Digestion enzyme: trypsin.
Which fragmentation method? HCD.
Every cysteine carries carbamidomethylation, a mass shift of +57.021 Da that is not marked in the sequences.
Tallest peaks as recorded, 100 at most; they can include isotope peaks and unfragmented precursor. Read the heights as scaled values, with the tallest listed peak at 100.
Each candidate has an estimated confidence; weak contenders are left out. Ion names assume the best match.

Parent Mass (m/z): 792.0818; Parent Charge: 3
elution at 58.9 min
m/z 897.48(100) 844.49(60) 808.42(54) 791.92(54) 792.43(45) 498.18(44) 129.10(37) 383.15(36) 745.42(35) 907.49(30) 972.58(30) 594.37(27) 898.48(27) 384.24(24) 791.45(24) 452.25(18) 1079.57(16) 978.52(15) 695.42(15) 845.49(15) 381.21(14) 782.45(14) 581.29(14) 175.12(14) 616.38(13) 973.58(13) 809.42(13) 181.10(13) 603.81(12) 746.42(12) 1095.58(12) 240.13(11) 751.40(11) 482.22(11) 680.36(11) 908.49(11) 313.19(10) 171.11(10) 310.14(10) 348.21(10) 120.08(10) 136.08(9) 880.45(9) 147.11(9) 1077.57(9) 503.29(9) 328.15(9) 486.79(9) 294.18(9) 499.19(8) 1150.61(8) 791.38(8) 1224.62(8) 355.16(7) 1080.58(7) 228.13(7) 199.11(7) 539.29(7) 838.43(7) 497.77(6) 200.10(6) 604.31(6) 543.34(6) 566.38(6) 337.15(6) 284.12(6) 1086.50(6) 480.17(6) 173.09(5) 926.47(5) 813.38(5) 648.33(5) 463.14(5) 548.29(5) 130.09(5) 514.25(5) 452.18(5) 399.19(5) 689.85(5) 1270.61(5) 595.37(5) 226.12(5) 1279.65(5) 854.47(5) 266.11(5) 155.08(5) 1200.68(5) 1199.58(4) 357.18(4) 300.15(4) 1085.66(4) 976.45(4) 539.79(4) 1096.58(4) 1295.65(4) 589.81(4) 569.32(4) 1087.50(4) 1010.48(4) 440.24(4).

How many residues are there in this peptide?
Peptide length = 23 residues.

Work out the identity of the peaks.
  147.11 y1+
  294.18 y2+
  381.21 y3+
  452.25 y4+
  581.29 y5+
  680.36 y6+
  751.40 y7+
  808.42 y8+
  907.49 y9+
  978.52 y10+
  1079.57 y11+
  1150.61 y12+
  1279.65 y13+
  384.24 b3+
  594.37 b5+
  695.42 b6+
  348.21 b6++
  782.45 b7+
  897.48 b8+
  497.77 b9++
  1095.58 b10+
  548.29 b10++
  1224.62 b11+
  1295.65 b12+
  648.33 b12++
  129.10 y1-H2O+
  130.09 y1-NH3+
  880.45 b8-NH3+
  440.24 b8-H2O++
  1077.57 b10-H2O+
  539.29 b10-H2O++
  603.81 b11-H2O++
  689.85 b13-H2O++
  566.38 a5+
  155.08 AT-H2O internal
  171.11 AV internal
  173.09 AT internal
  181.10 PT-H2O internal
  199.11 PT internal
  228.13 AVG internal
  300.15 AVE internal
  310.14 PTE-H2O internal
  328.15 PTE internal
  357.18 GAVE internal
  399.19 PTEA internal
  514.25 PITSD internal
  120.08 imm(F)
  539.79 b10-H2O++ M+1
  595.37 b5+ M+1
  604.31 b11-H2O++ M+1
  809.42 y8+ M+1
  898.48 b8+ M+1
  908.49 y9+ M+1
  1080.58 y11+ M+1
  1096.58 b10+ M+1

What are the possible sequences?
[Carbamyl]-RLAPITSDPTEATAVGAVEASFK, near certain, 99%

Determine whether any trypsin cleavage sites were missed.
Number missed: 1, directly after R1.